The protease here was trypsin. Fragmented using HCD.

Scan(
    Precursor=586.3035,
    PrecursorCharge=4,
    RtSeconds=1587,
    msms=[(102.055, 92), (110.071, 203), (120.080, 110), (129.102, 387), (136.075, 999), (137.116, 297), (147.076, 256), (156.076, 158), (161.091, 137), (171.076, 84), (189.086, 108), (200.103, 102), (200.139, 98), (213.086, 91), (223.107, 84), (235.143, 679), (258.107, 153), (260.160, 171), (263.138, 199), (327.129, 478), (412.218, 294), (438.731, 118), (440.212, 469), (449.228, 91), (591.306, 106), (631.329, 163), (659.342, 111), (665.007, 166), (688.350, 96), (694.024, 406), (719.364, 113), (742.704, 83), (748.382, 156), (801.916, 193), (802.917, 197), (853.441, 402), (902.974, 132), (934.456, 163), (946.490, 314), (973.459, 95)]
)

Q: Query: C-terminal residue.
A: Arginine, written R.

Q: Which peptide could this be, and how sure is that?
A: VYSTSVTGSREIKSQQSEVTR, high, 99%

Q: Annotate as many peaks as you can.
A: 591.306 -> y5, 719.364 -> y6 +Q, 934.456 -> y8 +SQ, 802.917 -> y14^2+, 853.441 -> y15^2+ +T, 902.974 -> y16^2+ +V, 946.490 -> y17^2+ +S, 631.329 -> y17^3+, 665.007 -> y18^3+ +T, 694.024 -> y19^3+ +S, 263.138 -> b2 +VY, 748.382 -> b14^2+, 235.143 -> a2, 161.091 -> internal-ST-CO, 171.076 -> internal-ST-H2O, 189.086 -> internal-ST, 102.055 -> imm. E, 136.075 -> imm. Y

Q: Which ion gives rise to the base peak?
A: Assignment for m/z 136.075: imm. Y, i.e. the immonium ion of tyrosine.

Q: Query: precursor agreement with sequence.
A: Against the calculated m/z of 586.3041, the error is -1.1 ppm.

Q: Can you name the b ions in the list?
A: b2 and b14.